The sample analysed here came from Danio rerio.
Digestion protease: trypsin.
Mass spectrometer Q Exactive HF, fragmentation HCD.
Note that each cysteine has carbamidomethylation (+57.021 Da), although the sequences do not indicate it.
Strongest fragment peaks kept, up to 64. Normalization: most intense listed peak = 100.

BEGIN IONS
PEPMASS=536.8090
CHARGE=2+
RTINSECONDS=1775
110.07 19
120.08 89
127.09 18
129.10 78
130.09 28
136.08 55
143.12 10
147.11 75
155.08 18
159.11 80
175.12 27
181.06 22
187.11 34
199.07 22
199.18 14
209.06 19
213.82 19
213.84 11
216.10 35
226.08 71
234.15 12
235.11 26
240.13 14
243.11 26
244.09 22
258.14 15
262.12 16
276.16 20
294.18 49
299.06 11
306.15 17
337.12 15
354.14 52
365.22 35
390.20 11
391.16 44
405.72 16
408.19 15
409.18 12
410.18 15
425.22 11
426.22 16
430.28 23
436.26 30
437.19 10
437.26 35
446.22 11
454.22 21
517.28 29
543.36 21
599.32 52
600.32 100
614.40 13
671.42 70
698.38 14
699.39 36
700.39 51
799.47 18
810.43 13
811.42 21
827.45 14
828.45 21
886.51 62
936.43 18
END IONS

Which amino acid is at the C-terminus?
Arginine, written R.

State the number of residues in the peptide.
11 residues long.

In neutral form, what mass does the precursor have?
Result 1071.603 Da; calc: (m/z − 1.00728) × 2.

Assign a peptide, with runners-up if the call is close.
1. SVSQGAIAALR, very strong, 99%

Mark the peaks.
mz,ion
159.11,a2
671.42,y7
886.51,y9
187.11,b2
175.12,y1
430.28,y4
543.36,y5
799.47,y8
614.40,y6

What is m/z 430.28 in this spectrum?
m/z 430.28 is assigned as y4, that is, the last 4 residues (AALR), charge 1+.

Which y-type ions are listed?
y1, y4, y5, y6, y7, y8 and y9.

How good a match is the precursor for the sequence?
The calculated m/z equals 536.8091; accordingly, the error equals -0.2 ppm.

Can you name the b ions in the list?
b2.